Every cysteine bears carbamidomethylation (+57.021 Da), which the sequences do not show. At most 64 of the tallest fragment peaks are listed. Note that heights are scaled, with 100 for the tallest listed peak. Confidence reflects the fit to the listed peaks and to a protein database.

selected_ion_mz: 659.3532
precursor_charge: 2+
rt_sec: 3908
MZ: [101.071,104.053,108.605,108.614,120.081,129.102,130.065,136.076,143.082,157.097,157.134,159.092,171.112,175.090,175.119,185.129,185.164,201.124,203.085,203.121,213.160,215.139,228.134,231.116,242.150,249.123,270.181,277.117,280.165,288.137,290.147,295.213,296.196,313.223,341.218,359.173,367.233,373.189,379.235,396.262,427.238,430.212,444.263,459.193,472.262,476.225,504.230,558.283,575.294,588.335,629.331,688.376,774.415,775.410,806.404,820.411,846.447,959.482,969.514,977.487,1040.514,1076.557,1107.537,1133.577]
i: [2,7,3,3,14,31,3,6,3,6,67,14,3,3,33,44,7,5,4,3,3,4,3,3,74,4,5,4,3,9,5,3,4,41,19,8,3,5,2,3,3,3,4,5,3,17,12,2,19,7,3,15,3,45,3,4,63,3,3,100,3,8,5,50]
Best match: ALGVMASLVWDR
Confidence in the match: confident, 99%
Monoisotopic mass: 1316.6911 Da
Backbone bonds with an ion: 10 of 11
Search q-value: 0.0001
Source protein: Citrate synthase (PSYICH_LOCUS8557, A0A9P0CYN4)
Precursor neutral mass: 1316.692 Da
Residues whose order the peaks leave open: A1-L2
Fragment ions:
* 104.053 = immonium M
* 129.102 = internal-GV-CO
* 157.097 = internal-GV
* 157.134 = a2
* 159.092 = immonium W
* 171.112 = internal-LG
* 175.090 = internal-MA-CO
* 175.119 = y1
* 185.129 = b2
* 185.164 = internal-LV-CO
* 201.124 = internal-SL
* 203.085 = internal-MA
* 203.121 = internal-VM-CO
* 213.160 = internal-LV
* 231.116 = internal-VM
* 242.150 = b3
* 270.181 = internal-LGV
* 288.137 = internal-GVM
* 290.147 = y2
* 313.223 = a4
* 341.218 = b4
* 359.173 = internal-GVMA
* 444.263 = a5
* 472.262 = b5
* 476.225 = y3
* 558.283 = y10-H2O²⁺
* 575.294 = y4
* 688.376 = y5
* 775.410 = y6
* 846.447 = y7
* 959.482 = y8-H2O
* 977.487 = y8
* 1076.557 = y9
* 1133.577 = y10

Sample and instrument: The sample was prepared from Psylliodes chrysocephalus. Recorded for this sample: material: whole body, adult females (pool of 4). Proteins were proteolysed with trypsin. Instrument = Q Exactive; fragmentation = HCD.